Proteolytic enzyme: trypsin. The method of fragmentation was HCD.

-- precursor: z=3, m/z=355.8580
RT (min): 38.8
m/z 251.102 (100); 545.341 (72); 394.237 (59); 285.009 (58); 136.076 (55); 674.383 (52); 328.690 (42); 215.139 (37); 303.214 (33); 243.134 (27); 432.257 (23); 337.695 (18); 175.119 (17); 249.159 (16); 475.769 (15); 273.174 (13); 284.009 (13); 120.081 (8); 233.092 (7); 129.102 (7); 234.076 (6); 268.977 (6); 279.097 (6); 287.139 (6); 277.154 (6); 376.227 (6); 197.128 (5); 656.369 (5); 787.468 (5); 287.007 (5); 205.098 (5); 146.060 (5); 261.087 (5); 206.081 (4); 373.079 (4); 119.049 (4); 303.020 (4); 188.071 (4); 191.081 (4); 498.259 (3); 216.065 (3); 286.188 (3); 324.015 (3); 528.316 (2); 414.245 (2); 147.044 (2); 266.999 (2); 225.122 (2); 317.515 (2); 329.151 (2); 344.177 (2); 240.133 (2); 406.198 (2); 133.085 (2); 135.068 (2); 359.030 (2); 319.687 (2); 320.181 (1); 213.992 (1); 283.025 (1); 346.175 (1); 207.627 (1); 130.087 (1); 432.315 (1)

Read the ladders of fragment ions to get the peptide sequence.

The precursor ion (m/z 355.8580, charge 3+) has a neutral mass of 1064.552 Da.

y series, C-terminal residue first, counted from water plus a proton (19.018):
y1 175.119: +156.101 = R
y2 303.214: +128.095 = K
y3 432.257: +129.043 = E
y4 545.341: +113.084 = L/I
y5 674.383: +129.042 = E
y6 787.468: +113.085 = L/I
From the last y ion to the intact peptide (MH+): 278.09 = maybe D + Y, or F + M, or M + M(+15.99); order not shown

Combined: {278.09}LELEKR. These steps give only the mass of each gap. Each L may be isoleucine.

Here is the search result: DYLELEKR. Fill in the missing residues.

Gap 278.09 -> DY (278.090)
Calculated mass 1064.550 Da; observed 1064.552 Da.

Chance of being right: 0.99
Identified fragments: 251.102 a2 | 545.341 y4 | 394.237 y6(2+) | 136.076 imm. Y | 674.383 y5 | 328.690 y5-H2O(2+) | 215.139 internal LE-CO | 303.214 y2 | 243.134 internal LE | 432.257 y3 | 337.695 y5(2+) | 175.119 y1 | 249.159 internal YL-CO | 475.769 y7(2+) | 273.174 y4(2+) | 279.097 b2 | 277.154 internal YL | 656.369 y5-H2O | 787.468 y6 | 261.087 b2-H2O | 286.188 y2-NH3 | 528.316 y4-NH3 | 414.245 y3-H2O | 225.122 internal LE-H2O | 317.515 y7(3+) | 406.198 internal YLE | 207.627 y3-H2O(2+)